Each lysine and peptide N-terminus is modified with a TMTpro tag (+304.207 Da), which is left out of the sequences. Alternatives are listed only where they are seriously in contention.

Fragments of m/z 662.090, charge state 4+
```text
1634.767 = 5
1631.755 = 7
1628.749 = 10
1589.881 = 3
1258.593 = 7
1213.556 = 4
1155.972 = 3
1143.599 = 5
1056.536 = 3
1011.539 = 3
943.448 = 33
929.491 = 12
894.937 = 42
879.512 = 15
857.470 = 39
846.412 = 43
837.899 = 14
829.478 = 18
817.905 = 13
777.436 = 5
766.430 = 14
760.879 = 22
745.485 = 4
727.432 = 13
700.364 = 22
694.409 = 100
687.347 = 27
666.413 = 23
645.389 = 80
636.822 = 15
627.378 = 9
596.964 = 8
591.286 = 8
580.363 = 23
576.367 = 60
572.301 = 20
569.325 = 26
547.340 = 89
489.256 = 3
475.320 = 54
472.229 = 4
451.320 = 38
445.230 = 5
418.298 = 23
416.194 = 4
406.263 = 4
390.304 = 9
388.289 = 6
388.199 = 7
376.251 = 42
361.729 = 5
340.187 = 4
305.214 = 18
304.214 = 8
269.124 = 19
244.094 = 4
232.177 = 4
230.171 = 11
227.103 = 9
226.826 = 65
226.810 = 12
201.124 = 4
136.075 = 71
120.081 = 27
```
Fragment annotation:
451.320: y1
304.214: y2++
361.729: y3++
1143.599: y6
572.301: y6++
636.822: y7++
687.347: y8++
760.879: y9++
817.905: y10++
846.412: y11++
894.937: y12++
596.964: y12+++
418.298: b1
547.340: b2
694.409: b3
857.470: b4
1011.539: b6
837.899: y11-NH3++
390.304: a1
666.413: a3
829.478: a4
269.124: internal-PGN
416.194: internal-PGNF
120.081: imm F
136.075: imm Y
305.214: tag ion
What it could be:
1) IEFYPGNFTEYEEDRK: confident, 99%
Modifications: only the fixed ones
Chemical formula: C109[13C]14H179N23[15N]4O37
Theoretical neutral mass: 2644.3306 Da
Intensity explained: 54%
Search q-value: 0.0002
Source protein: Energy-dependent translational throttle protein EttA (ettA, Q6MNC7)
Organism: Bdellovibrio bacteriovorus
Measured neutral mass: 2644.331 Da
Residues the ladder does not order: Y11-E13

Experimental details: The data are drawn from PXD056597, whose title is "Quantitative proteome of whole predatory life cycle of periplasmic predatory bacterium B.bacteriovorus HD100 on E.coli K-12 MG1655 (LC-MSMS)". In terms of species, the sample is from Bdellovibrio bacteriovorus HD100. Sample conditions: strain: HD100 and K-12 MG1655; material: cell pellet; genotype: wild type; medium: Ca/HEPES buffer. Enzymatic digestion was performed using trypsin. Run on Orbitrap Fusion Lumos.